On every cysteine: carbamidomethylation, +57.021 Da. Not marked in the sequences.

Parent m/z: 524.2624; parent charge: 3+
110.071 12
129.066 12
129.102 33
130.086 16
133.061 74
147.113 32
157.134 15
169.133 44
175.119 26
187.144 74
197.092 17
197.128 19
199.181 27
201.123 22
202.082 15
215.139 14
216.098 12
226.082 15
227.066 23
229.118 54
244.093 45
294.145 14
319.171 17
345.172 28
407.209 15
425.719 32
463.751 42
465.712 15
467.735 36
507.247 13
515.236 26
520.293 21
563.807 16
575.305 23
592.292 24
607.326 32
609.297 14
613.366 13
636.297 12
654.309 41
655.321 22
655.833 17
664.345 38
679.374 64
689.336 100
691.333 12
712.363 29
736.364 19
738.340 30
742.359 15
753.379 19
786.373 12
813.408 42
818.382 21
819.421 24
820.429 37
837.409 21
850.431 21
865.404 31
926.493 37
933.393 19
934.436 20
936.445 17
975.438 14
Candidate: DQNSSILTHGELEK
Confidence: 0.99
PTMs: none | Elemental formula: C65H107N19O26 | Precursor error: +1.2 ppm | Backbone bonds with an ion: 9 of 13 | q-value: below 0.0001 | Protein's organism: Scophthalmus maximus
Fragment assignments: 110.071 imm. H, 129.102 y_1-H2O, 130.086 y_1-NH3, 147.113 y_1, 216.098 a_2, 226.082 b_2-H2O, 227.066 b_2-NH3, 244.093 b_2, 407.209 y_7²⁺, 463.751 y_8²⁺, 520.293 y_9²⁺, 563.807 y_10²⁺, 575.305 y_5, 607.326 y_11²⁺, 655.833 y_12-NH3²⁺, 664.345 y_12²⁺, 712.363 y_6, 813.408 y_7, 926.493 y_8

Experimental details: The sample was prepared from Scophthalmus maximus. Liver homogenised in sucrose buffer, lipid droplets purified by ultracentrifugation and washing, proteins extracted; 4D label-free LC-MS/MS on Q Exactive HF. Protein digestion was performed with trypsin. Mass spectrometer Q Exactive HF, fragmentation HCD.